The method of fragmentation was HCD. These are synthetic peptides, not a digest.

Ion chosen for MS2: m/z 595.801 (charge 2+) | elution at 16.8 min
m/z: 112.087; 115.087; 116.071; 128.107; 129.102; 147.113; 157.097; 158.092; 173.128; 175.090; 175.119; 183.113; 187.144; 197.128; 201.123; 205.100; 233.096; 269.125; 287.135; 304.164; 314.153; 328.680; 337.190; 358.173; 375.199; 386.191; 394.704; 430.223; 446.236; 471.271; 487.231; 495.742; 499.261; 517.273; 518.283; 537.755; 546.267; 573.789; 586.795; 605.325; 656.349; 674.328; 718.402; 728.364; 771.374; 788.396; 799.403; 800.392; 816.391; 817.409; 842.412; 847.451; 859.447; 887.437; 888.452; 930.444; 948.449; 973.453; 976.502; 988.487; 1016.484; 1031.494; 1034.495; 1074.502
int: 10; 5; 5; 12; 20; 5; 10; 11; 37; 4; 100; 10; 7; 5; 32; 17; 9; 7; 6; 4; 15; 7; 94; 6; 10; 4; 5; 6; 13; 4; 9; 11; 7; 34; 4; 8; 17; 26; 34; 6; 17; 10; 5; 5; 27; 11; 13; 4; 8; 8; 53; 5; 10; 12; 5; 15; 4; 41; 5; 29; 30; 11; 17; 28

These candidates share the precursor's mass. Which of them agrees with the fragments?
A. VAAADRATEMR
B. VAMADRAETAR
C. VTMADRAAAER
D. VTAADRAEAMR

The answer is VTMADRAAAER, option C.

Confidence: confident, 99%
Assigned peaks: 112.087 (Imm-R-NH3), 158.092 (y1-NH3), 173.128 (a2), 175.119 (y1), 183.113 (b2-H2O), 201.123 (b2), 205.100 (internal TM-CO), 233.096 (internal TM), 287.135 (y2-NH3), 304.164 (y2), 314.153 (b3-H2O), 328.680 (y6-NH3 2+), 337.190 (y6 2+), 358.173 (y3-NH3), 375.199 (y3), 386.191 (y7-NH3 2+), 394.704 (y7 2+), 430.223 (y8 2+), 446.236 (y4), 487.231 (y9-NH3 2+), 495.742 (y9 2+), 499.261 (y5-H2O), 517.273 (y5), 537.755 (y10-NH3 2+), 546.267 (y10 2+), 586.795 (precursor-H2O 2+), 656.349 (y6-NH3), 674.328 (b6), 771.374 (y7-NH3), 788.396 (y7), 842.412 (y8-NH3), 859.447 (a9), 887.437 (b9), 973.453 (y9-NH3), 988.487 (a10), 1016.484 (b10), 1074.502 (y10-NH3)